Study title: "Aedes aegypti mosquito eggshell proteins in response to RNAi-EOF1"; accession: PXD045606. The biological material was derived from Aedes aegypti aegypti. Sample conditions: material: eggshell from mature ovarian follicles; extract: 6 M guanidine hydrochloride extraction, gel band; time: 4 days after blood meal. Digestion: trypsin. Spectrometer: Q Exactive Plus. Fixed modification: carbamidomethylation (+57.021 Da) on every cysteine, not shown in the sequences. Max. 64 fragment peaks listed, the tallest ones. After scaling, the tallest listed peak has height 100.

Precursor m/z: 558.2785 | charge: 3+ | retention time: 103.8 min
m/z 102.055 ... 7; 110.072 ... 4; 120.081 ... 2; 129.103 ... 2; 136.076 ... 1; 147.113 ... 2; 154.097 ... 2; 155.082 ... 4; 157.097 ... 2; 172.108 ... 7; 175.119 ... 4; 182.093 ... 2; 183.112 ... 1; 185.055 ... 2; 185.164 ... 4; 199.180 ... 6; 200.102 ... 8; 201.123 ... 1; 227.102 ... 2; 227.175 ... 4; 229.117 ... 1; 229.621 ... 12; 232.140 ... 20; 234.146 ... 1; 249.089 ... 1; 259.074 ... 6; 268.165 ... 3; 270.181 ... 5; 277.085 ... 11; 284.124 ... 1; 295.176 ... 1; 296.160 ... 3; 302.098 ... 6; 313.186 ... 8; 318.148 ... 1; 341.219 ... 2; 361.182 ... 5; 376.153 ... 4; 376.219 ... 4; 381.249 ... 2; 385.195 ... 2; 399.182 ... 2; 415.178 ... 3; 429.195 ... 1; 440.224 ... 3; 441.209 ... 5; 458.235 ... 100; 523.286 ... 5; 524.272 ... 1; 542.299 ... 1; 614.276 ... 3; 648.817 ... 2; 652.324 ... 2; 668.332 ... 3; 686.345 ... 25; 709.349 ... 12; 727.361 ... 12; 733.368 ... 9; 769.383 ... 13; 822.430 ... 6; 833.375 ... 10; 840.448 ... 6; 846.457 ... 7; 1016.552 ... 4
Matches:
  QAILDEGLM(+15.99)EVPEGR [0.99]
Modifications: oxidation on M9 | Elemental formula: C70H117N19O26S | Calculated monoisotopic mass: 1671.8138 Da | Mass error: -0.1 ppm | Matched intensity: 82% | Bond coverage: 9 of 14 | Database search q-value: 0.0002 | Residues the ladder does not order: Q1-A2, L4-G7, E10-V11
Fragment assignments:
175.12 y1
232.14 y2
361.18 y3
458.24 y4
229.62 y4²⁺
686.35 y6
833.38 y7
200.10 b2
313.19 b3
727.36 b7
840.45 b8
440.22 y4-H2O
441.21 y4-NH3
668.33 y6-H2O
769.38 y7-CH4SO
182.09 b2-H2O
295.18 b3-H2O
296.16 b3-NH3
523.29 b5-H2O
524.27 b5-NH3
652.32 b6-H2O
709.35 b7-H2O
822.43 b8-H2O
172.11 a2
199.18 int(IL-CO)
201.12 int(LD-CO)
227.10 int(PE)
227.18 int(IL)
229.12 int(LD)
249.09 int(M(+15.99)E-CO)
259.07 int(M(+15.99)E-H2O)
277.09 int(M(+15.99)E)
284.12 int(PEG)
302.10 int(DEG)
318.15 int(GLM(+15.99))
376.15 int(M(+15.99)EV)
415.18 int(LDEG)
102.06 imm. E